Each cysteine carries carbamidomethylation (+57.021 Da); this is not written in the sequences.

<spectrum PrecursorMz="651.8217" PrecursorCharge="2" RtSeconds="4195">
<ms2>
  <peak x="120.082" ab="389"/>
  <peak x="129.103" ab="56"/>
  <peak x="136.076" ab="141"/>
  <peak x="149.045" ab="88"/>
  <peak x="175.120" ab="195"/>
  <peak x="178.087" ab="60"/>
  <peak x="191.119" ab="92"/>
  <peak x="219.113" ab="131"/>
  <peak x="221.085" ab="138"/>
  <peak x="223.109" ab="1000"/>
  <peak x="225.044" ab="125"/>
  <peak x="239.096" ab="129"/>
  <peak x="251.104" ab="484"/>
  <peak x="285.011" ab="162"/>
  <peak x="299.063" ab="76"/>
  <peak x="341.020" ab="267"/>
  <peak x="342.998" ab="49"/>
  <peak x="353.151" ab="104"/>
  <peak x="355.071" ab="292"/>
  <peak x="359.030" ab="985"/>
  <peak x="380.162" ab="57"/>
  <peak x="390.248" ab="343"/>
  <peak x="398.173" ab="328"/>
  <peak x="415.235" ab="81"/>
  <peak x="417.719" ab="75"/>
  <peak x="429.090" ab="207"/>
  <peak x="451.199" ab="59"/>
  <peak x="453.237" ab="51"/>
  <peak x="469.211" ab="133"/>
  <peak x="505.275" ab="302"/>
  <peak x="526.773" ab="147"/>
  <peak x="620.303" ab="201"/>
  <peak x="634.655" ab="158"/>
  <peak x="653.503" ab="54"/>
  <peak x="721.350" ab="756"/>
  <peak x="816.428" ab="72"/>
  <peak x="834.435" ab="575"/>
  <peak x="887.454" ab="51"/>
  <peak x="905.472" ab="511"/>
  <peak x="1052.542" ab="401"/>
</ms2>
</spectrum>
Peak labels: 175.120 y1 | 390.248 y3 | 505.275 y4 | 620.303 y5 | 721.350 y6 | 834.435 y7 | 417.719 y7²⁺ | 905.472 y8 | 453.237 y8²⁺ | 1052.542 y9 | 526.773 y9²⁺ | 251.104 b2 | 398.173 b3 | 469.211 b4 | 816.428 y7-H2O | 887.454 y8-H2O | 380.162 b3-H2O | 451.199 b4-H2O | 223.109 a2 | 191.119 int. FA-CO | 219.113 int. FA | 120.082 immonium F | 136.076 immonium Y
Shortlist:
* SYFALTDDSKR (0.99)
Modifications: none | Elemental formula: C57H87N15O20 | Calculated mass: 1301.6252 Da | Precursor mass error: +2.8 ppm | Cleavages seen: 8 of 10 | Source protein: tRNA (guanine-N(7)-)-methyltransferase non-catalytic subunit WDR4 (WDR4, P57081) | Protein positions: 74-84 | Protein's organism: Homo sapiens | Order not fixed by the main ion series: S1-Y2, S9-K10

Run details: The sample derives from Homo sapiens. Fragmentation was done with HCD.